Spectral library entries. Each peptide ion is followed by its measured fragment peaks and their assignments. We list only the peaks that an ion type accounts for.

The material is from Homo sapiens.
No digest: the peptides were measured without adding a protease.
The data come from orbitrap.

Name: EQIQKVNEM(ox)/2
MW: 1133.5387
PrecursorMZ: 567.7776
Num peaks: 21
84.044 34 immonium E-H2O
84.082 28 immonium K-NH3
86.097 100 immonium L/I
101.072 13 immonium Q
102.056 35 a1
166.053 67 y1
240.098 79 b2-H2O
241.080 13 b2-NH3
242.150 26 QI internal
258.109 55 b2
277.086 28 y2-H2O
353.182 27 b3-H2O
409.136 14 y3
469.315 12 IQKV internal
572.306 11 y5-CH4SO
636.302 53 y5
708.405 18 b6-H2O
746.352 14 y6-H2O
747.338 34 y6-NH3
764.357 40 y6
877.447 46 y7
How sure: very high, 99%

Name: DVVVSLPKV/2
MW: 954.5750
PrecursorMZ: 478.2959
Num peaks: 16
70.066 7 immonium P
72.082 55 immonium V
86.097 21 immonium L/I
171.149 15 VV-CO internal
187.108 100 a2
199.145 8 VV internal
215.103 62 b2
226.155 41 PK internal
246.182 5 y2
286.175 4 a3
314.171 13 b3
343.235 54 y3
456.322 4 y4
543.349 8 y5
642.423 8 y6
741.485 9 y7
How sure: very high, 99%